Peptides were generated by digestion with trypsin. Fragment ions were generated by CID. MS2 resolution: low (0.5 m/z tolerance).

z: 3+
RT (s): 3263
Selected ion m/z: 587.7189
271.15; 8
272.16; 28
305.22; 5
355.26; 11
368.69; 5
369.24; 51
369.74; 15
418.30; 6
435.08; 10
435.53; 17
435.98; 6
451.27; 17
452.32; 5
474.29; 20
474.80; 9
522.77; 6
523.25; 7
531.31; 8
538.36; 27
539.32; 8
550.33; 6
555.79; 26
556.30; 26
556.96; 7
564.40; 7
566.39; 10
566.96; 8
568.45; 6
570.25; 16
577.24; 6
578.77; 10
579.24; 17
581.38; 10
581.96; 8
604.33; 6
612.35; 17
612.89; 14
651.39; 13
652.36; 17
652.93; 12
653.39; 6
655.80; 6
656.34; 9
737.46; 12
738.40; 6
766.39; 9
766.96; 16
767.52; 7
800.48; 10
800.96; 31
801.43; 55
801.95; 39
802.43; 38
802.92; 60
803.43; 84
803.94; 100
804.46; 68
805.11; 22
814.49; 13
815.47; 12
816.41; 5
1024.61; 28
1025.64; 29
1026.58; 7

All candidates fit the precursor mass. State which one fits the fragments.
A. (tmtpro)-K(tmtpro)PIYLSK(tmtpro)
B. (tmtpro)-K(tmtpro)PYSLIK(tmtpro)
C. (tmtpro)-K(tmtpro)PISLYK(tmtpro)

A.

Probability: 0.95
Interpreted peaks: 369.24 b1++ | 451.27 y1 | 452.32 y1 iso1 | 474.29 b3++ | 538.36 y2 | 539.32 y2 iso1 | 556.30 b4++ | 581.96 precursor-H2O+++ | 612.35 b5++ | 651.39 y3 | 656.34 b6++ | 737.46 b1 | 738.40 b1 iso1 | 814.49 y4 | 1024.61 y6